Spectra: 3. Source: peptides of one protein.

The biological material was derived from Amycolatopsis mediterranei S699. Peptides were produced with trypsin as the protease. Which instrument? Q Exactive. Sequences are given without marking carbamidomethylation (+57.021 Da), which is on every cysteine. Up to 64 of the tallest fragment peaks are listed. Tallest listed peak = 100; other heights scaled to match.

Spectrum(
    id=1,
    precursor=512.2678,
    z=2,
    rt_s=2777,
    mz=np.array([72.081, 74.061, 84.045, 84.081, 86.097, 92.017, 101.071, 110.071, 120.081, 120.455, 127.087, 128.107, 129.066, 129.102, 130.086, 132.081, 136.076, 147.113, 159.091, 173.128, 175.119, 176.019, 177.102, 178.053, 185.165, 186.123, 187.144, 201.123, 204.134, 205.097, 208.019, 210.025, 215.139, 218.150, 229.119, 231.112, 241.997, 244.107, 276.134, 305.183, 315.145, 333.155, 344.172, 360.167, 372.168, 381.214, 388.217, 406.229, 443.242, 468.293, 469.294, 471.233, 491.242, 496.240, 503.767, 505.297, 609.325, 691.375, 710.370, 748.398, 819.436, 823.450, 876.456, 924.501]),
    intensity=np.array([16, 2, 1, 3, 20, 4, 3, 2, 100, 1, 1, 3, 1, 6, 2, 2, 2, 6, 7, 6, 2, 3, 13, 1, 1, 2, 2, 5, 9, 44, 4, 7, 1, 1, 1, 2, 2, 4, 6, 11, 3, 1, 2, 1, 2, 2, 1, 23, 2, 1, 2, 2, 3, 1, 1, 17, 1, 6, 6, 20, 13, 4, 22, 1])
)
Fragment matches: y1 (147.113) | y2 (204.134) | y3 (305.183) | y4 (406.229) | y5 (505.297) | y6 (691.375) | y7 (748.398) | y8 (819.436) | y9 (876.456) | b2 (205.097) | b3 (276.134) | b4 (333.155) | y1-H2O (129.102) | y1-NH3 (130.086) | y2-H2O (186.123) | y4-H2O (388.217) | b4-H2O (315.145) | a2 (177.102) | internal GA-CO (101.071) | internal GA (129.066) | internal VT-CO (173.128) | internal VT (201.123) | internal GW (244.107) | internal GAGW (372.168) | immonium V (72.081) | immonium T (74.061) | immonium K-NH3 (84.081) | immonium F (120.081) | immonium W (159.091)
Proposed peptides:
1. FGAGWVTTGK (0.99)

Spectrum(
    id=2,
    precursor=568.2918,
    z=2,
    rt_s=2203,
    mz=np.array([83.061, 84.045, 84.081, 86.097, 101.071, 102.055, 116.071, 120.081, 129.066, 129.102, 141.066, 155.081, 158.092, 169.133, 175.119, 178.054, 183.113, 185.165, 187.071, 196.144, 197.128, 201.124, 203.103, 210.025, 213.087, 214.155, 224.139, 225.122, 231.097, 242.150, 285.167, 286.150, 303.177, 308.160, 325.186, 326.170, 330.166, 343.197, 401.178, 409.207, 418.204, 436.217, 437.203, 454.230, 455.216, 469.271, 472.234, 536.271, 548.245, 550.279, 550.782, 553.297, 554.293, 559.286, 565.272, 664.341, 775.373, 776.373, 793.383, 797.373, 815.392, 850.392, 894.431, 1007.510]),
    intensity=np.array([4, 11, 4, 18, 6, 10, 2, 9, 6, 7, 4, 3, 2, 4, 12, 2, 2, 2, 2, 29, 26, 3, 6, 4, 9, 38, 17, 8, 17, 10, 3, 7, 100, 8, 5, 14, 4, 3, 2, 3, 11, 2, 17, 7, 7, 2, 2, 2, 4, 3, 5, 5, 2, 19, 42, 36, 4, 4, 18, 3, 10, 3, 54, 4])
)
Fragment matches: y1 (175.119) | y2 (303.177) | y3 (418.204) | y4 (565.272) | y5 (664.341) | y6 (793.383) | y7 (894.431) | y8 (1007.510) | b2 (242.150) | b3 (343.197) | y1-NH3 (158.092) | y2-H2O (285.167) | y2-NH3 (286.150) | y3-NH3 (401.178) | y4-NH3 (548.245) | y6-H2O (775.373) | b2-H2O (224.139) | b2-NH3 (225.122) | b3-H2O (325.186) | b3-NH3 (326.170) | b4-H2O (454.230) | b4-NH3 (455.216) | b5-H2O (553.297) | b7-H2O (815.392) | a1 (101.071) | a2 (214.155) | prec-H2O^2 (559.286) | internal TE-CO (203.103) | internal TE-H2O (213.087) | internal TE (231.097) | internal TEV (330.166) | immonium E-H2O (84.045) | immonium L/I (86.097) | immonium E (102.055) | immonium F (120.081)
Proposed peptides:
1. QLTEVFDQR (0.99)

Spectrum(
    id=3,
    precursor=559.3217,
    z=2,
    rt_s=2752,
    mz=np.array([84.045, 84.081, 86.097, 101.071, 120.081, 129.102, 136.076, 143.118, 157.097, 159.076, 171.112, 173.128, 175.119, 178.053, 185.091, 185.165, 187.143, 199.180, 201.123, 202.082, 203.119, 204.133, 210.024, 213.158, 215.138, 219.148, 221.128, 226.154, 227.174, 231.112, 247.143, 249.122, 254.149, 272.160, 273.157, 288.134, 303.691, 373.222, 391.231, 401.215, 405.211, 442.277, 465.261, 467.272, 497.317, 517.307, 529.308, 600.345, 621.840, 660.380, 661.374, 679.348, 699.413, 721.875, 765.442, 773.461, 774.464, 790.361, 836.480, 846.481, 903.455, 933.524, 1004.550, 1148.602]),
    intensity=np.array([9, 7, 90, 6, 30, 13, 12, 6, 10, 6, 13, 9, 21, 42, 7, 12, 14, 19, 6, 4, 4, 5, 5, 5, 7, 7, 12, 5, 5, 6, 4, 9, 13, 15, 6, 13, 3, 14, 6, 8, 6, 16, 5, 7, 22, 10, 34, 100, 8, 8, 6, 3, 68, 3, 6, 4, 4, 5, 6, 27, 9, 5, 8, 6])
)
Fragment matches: y1 (175.119) | y4 (442.277) | y5 (529.308) | y6 (600.345) | y7 (699.413) | y8 (846.481) | y10 (1004.550) | b2 (171.112) | b3 (272.160) | y9-H2O^2 (465.261) | b3-H2O (254.149) | b4-H2O (401.215) | a2 (143.118) | internal SP-CO (157.097) | internal GT (159.076) | internal SP (185.091) | internal FV-CO (219.148) | internal TF-CO (221.128) | internal TF-H2O (231.112) | internal FV (247.143) | internal TF (249.122) | internal GTFV (405.211) | immonium L/I (86.097) | immonium F (120.081)
Proposed peptides:
1. LGTFVASPVAR (0.99)

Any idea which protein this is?
Luciferase family protein (RAM_01125, A0A9R0NQE7).

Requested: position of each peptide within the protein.
LGTFVASPVAR (66-76), FGAGWVTTGK (186-195), QLTEVFDQR (209-217).

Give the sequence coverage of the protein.
Of 293 residues, they cover 30 (10%).